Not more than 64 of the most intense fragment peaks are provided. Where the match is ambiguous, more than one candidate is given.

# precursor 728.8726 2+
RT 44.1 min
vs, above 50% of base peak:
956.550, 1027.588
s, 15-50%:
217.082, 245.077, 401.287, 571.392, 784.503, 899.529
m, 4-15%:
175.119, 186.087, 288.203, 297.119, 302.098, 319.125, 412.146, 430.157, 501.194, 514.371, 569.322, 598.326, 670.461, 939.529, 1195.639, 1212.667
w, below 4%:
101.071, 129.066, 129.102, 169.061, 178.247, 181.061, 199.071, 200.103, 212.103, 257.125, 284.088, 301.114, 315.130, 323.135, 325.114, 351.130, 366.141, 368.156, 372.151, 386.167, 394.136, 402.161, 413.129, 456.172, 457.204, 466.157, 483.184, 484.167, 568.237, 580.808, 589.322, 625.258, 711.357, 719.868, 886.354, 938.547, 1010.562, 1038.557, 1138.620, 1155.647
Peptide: DEGQAGDNVGLLLR - 99%
Modifications: none
Theoretical neutral mass: 1455.7318 Da
Bonds covered: 12 of 13
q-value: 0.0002
Protein match: Elongation factor Tu (tuf, A0A2G9IHV0)
Position in protein: 268-281
Specificity: one end was not made by the enzyme
Stretches of unproven order: D1-E2
Peak labels: 101.071 [immonium Q] | 129.066 [internal-AG] | 175.119 [y1] | 186.087 [internal-GQ] | 200.103 [internal-QA] | 217.082 [a2] | 245.077 [b2] | 257.125 [internal-GQA] | 284.088 [b3-H2O] | 288.203 [y2] | 297.119 [internal-EGQ-H2O] | 302.098 [b3] | 315.130 [internal-EGQ] | 372.151 [internal-QAGD] | 386.167 [internal-EGQA] | 401.287 [y3] | 402.161 [a4] | 412.146 [b4-H2O] | 413.129 [b4-NH3] | 430.157 [b4] | 483.184 [b5-H2O] | 484.167 [b5-NH3] | 501.194 [b5] | 514.371 [y4] | 569.322 [y11-H2O++] | 571.392 [y5] | 598.326 [y12-NH3++] | 670.461 [y6] | 719.868 [p-H2O++] | 784.503 [y7] | 886.354 [b9] | 899.529 [y8] | 938.547 [y9-H2O] | 939.529 [y9-NH3] | 956.550 [y9] | 1010.562 [y10-NH3] | 1027.588 [y10] | 1138.620 [y11-NH3] | 1155.647 [y11] | 1195.639 [y12-NH3] | 1212.667 [y12]

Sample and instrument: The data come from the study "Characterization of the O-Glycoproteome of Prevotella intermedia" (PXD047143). The sample under study is from Prevotella intermedia ATCC 25611 = DSM 20706. The protease here was trypsin. For these measurements the instrument was Orbitrap Fusion Lumos.